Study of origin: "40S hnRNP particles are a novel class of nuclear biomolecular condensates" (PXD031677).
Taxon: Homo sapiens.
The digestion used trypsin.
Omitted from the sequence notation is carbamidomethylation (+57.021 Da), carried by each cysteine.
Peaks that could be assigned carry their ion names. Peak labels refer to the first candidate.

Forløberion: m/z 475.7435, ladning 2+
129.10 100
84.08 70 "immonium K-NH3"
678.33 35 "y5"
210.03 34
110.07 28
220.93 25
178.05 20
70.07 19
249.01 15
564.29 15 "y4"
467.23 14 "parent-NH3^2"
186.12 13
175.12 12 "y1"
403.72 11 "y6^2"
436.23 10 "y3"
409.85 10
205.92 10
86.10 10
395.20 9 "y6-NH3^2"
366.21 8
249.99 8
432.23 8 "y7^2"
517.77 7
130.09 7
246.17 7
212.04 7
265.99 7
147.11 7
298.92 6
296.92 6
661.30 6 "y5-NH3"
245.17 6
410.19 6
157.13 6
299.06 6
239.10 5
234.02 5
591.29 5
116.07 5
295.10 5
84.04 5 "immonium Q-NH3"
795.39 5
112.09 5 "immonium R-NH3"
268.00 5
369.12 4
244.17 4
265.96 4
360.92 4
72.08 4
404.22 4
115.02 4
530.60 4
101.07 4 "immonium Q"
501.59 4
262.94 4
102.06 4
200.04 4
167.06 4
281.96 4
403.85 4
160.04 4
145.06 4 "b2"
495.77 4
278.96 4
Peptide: SGKNQFNR (99%)
Elemental formula: C39H63N15O13
Calculated monoisotopic mass: 949.4730 Da
Intensity explained: 30%
Bond coverage: 6 of 7
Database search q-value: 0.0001
Protein's organism: Homo sapiens
Neutral mass: 949.472 Da
Residues the ladder does not order: F6-N7